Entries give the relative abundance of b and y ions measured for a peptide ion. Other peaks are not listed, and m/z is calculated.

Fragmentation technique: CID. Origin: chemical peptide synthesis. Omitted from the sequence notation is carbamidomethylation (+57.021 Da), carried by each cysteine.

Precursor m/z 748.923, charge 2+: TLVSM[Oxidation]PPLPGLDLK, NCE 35
260.197 | 20 <y2>
314.207 | 30 <b3>
375.224 | 20 <y3>
401.239 | 10 <b4>
475.289 | 40 <y9++>
545.329 | 20 <y5>
548.275 | 220 <b5>
592.323 | 40 <y11++>
642.382 | 509 <y6>
645.328 | 10 <b6>
852.519 | 40 <y8>
855.464 | 230 <b8>
949.572 | 999 <y9>
952.517 | 20 <b9>
1096.607 | 50 <y10>
1122.623 | 30 <b11>
1183.639 | 120 <y11>
1237.650 | 30 <b12>
1282.708 | 20 <y12>

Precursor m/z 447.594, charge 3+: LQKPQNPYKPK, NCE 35
185.626 | 10 <b3++>
242.150 | 200 <b2>
244.166 | 60 <y2>
316.692 | 290 <y5++>
355.203 | 110 <b6++>
370.245 | 270 <b3>
372.261 | 40 <y3>
373.713 | 70 <y6++>
403.730 | 50 <b7++>
437.743 | 40 <y7++>
467.298 | 20 <b4>
485.261 | 30 <b8++>
486.269 | 440 <y8++>
535.324 | 70 <y4>
549.309 | 40 <b9++>
550.317 | 999 <y9++>
595.356 | 110 <b5>
597.835 | 140 <b10++>
614.346 | 350 <y10++>
632.377 | 400 <y5>
709.399 | 120 <b6>
746.420 | 70 <y6>
969.515 | 10 <b8>
971.531 | 20 <y8>

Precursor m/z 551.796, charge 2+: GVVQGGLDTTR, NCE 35
175.119 | 10 <y1>
256.166 | 160 <b3>
276.167 | 50 <y2>
377.214 | 100 <y3>
384.224 | 120 <b4>
424.217 | 320 <y8++>
441.246 | 100 <b5>
473.751 | 999 <y9++>
492.241 | 230 <y4>
498.267 | 40 <b6>
605.325 | 90 <y5>
611.351 | 120 <b7>
662.347 | 270 <y6>
719.368 | 919 <y7>
726.378 | 60 <b8>
827.426 | 30 <b9>
847.427 | 400 <y8>
928.473 | 20 <b10>
946.495 | 70 <y9>

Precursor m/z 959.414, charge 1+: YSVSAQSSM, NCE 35
324.122 | 31 <y3>
350.171 | 15 <b3>
437.203 | 77 <b4>
452.181 | 707 <y4>
508.240 | 138 <b5>
523.218 | 307 <y5>
610.250 | 569 <y6>
636.299 | 999 <b6>
709.319 | 584 <y7>
723.331 | 707 <b7>
796.351 | 31 <y8>
810.363 | 584 <b8>

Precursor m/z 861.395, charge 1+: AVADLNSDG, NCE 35
357.177 | 80 <b4>
392.141 | 70 <y4>
470.261 | 410 <b5>
505.225 | 110 <y5>
584.304 | 470 <b6>
620.252 | 210 <y6>
671.336 | 609 <b7>
691.289 | 420 <y7>
786.363 | 999 <b8>

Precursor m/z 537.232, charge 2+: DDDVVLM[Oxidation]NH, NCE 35
231.061 | 50 <b2>
270.120 | 60 <y2>
315.157 | 10 <y5++>
346.088 | 240 <b3>
364.692 | 10 <y6++>
417.155 | 440 <y3>
422.205 | 110 <y7++>
445.157 | 599 <b4>
479.719 | 140 <y8++>
530.239 | 430 <y4>
544.225 | 90 <b5>
629.308 | 999 <y5>
657.309 | 150 <b6>
728.376 | 130 <y6>
804.344 | 60 <b7>
843.403 | 110 <y7>
918.387 | 10 <b8>

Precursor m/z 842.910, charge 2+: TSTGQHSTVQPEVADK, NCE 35
262.140 | 30 <y2>
333.177 | 150 <y3>
432.245 | 160 <y4>
475.215 | 30 <b5>
561.288 | 20 <y5>
605.807 | 80 <y11++>
612.274 | 190 <b6>
627.291 | 20 <b12++>
658.341 | 999 <y6>
669.836 | 20 <y12++>
676.826 | 30 <b13++>
698.347 | 110 <y13++>
699.306 | 140 <b7>
712.344 | 20 <b14++>
748.871 | 300 <y14++>
769.858 | 300 <b15++>
786.399 | 200 <y7>
792.387 | 50 <y15++>
800.353 | 90 <b8>
885.468 | 150 <y8>
899.422 | 290 <b9>
986.515 | 260 <y9>
1027.480 | 879 <b10>
1073.547 | 509 <y10>
1210.606 | 350 <y11>
1253.576 | 100 <b12>
1352.644 | 190 <b13>
1395.686 | 30 <y13>
1423.681 | 90 <b14>
1538.708 | 100 <b15>

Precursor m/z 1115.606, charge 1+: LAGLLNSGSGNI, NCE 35
355.234 | 20 <b4>
468.318 | 40 <b5>
534.252 | 110 <y6>
582.361 | 100 <b6>
648.295 | 240 <y7>
669.393 | 120 <b7>
726.414 | 50 <b8>
761.379 | 140 <y8>
813.446 | 180 <b9>
870.468 | 100 <b10>
874.463 | 60 <y9>
931.484 | 470 <y10>
984.511 | 999 <b11>
1002.521 | 180 <y11>